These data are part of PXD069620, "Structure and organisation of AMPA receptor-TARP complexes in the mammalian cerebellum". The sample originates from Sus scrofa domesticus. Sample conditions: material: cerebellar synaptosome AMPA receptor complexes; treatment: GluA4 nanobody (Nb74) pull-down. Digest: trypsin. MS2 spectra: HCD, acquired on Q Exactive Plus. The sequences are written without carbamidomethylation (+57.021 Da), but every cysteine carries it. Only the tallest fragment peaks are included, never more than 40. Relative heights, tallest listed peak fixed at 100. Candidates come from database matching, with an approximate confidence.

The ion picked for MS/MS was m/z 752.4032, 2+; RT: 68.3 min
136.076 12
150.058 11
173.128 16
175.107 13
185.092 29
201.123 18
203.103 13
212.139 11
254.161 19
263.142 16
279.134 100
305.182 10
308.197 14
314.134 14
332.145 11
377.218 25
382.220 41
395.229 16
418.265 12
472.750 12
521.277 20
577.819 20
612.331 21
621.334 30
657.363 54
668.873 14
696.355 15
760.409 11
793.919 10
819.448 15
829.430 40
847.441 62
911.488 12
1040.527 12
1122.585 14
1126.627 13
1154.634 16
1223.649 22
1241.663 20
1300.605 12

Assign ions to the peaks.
{"150.058": "y1 +M", "263.142": "y2 +I", "657.363": "y6", "1122.585": "y11", "382.220": "b4", "760.409": "b8", "847.441": "b9 +S", "472.750": "b10²⁺ +P", "521.277": "b11²⁺ +P", "1154.634": "b12 +L", "577.819": "b12²⁺", "1241.663": "b13 +S", "621.334": "b13²⁺", "829.430": "b9-H2O", "1223.649": "b13-H2O", "612.331": "b13-H2O²⁺", "668.873": "b14-H2O²⁺", "819.448": "a9", "173.128": "int(LS-CO)", "185.092": "int(PS)", "201.123": "int(LS)", "254.161": "int(PR)", "308.197": "int(PPL)", "395.229": "int(SPPL)"}

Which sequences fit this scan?
GAPRPPPSSPPLSIM
Reliability: confident

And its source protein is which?
Gamma-aminobutyric acid type B receptor subunit 2 (GABBR2, A0A4X1TWZ4), residues 45 to 59.